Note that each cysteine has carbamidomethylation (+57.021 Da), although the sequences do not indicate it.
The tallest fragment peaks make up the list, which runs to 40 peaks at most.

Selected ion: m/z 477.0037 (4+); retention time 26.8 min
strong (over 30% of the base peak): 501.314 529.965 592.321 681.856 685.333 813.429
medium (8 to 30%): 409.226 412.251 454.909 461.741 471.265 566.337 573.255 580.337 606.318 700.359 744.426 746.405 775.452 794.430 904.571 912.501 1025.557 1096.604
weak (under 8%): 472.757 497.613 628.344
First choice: TTDPKHEAIVKEFYAR
Probability: 99%
Could also be: n/a
Precursor error: +3.4 ppm
Intensity explained: 60%
Cleavages seen: 8 of 15
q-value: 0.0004
Precursor neutral mass: 1903.986 Da
Ions assigned: 409.226 = y3 | 454.909 = y11^3+ | 497.613 = y12^3+ | 529.965 = y13^3+ | 681.856 = y11^2+ | 685.333 = y5 | 794.430 = y13^2+ | 813.429 = y6 | 912.501 = y7 | 1096.604 = y9

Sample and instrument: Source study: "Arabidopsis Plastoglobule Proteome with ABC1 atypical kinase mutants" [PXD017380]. Organism: Arabidopsis thaliana. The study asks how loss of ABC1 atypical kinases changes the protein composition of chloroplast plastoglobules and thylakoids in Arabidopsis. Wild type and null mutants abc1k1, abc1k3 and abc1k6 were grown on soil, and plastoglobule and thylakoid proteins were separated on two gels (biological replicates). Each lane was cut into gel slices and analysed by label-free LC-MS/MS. The sample: strain: Col-0; time: 2.5 weeks growth; medium: soil, 16 hour photoperiod. Peptides were produced with trypsin as the protease. Analysis was carried out on Q Exactive.